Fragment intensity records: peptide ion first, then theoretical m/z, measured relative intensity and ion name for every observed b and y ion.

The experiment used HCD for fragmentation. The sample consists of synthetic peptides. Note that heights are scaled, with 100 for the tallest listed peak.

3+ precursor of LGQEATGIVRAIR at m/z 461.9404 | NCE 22
171.113 : 9 "b2"
175.119 : 1 "y1"
258.174 : 1 "y4^2"
299.171 : 8 "b3"
307.708 : 1 "y5^2"
359.240 : 1 "y3"
364.250 : 1 "y6^2"
392.761 : 7 "y7^2"
428.214 : 4 "b4"
443.285 : 13 "y8^2"
478.804 : 35 "y9^2"
499.251 : 1 "b5"
543.325 : 60 "y10^2"
600.299 : 1 "b6"
607.354 : 35 "y11^2"
635.865 : 100 "y12^2"
1096.611 : 1 "b11"

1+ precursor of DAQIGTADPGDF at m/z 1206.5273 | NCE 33
166.086 : 4 "y1"
187.071 : 15 "b2"
281.113 : 7 "y2"
315.130 : 75 "b3"
338.135 : 3 "y3"
428.214 : 16 "b4"
435.187 : 100 "y4"
485.235 : 7 "b5"
550.214 : 14 "y5"
586.283 : 7 "b6"
657.320 : 2 "b7"
722.299 : 1 "y7"
772.347 : 1 "b8"
779.321 : 2 "y8"
892.405 : 1 "y9"

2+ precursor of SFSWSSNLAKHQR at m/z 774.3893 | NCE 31
175.119 : 56 "y1"
235.108 : 60 "b2"
303.178 : 50 "y2"
322.140 : 45 "b3"
440.236 : 100 "y3"
520.783 : 16 "y9^2"
568.331 : 45 "y4"
613.823 : 16 "y10^2"
639.369 : 60 "y5"
657.339 : 28 "y11^2"
752.453 : 27 "y6"
866.495 : 19 "y7"
953.528 : 52 "y8"
1040.560 : 72 "y9"
1226.639 : 12 "y10"
1313.671 : 9 "y11"